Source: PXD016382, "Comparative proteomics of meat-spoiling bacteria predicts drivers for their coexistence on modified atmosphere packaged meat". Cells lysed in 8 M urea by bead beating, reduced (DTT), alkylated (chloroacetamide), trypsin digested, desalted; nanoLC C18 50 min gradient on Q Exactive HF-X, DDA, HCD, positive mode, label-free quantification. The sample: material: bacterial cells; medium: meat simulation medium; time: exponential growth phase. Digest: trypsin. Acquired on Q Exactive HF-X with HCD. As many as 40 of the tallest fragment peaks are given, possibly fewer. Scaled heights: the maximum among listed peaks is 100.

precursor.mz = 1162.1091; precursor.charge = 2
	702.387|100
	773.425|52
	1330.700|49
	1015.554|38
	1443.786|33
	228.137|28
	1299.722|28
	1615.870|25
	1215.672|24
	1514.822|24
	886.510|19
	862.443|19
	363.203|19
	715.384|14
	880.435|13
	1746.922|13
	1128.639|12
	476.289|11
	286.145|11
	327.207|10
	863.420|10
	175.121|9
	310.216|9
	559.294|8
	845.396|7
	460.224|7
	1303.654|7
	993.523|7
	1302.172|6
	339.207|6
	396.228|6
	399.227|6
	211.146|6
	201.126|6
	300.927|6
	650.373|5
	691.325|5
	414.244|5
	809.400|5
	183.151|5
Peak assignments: y1 (175.121) | y3 (363.203) | y4 (476.289) | y6 (702.387) | y7 (773.425) | y8 (886.510) | y9 (1015.554) | y10 (1128.639) | y11 (1215.672) | y12 (1330.700) | y13 (1443.786) | y14 (1514.822) | y15 (1615.870) | y16 (1746.922) | b2 (228.137) | b3 (327.207) | b4 (414.244) | b7 (809.400) | b8 (880.435) | b9 (993.523) | b4-18 (396.228) | b5-18 (559.294) | b6-17 (691.325) | int SI (201.126)
Likeliest peptide: LNVSYMTAIDSIELAPEISTR
Chance of being right: 0.99
Calculated monoisotopic mass: 2322.1777 Da | Error: +11.2 ppm | Share of listed intensity explained: 78% | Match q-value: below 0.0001 | Precursor neutral mass: 2322.204 Da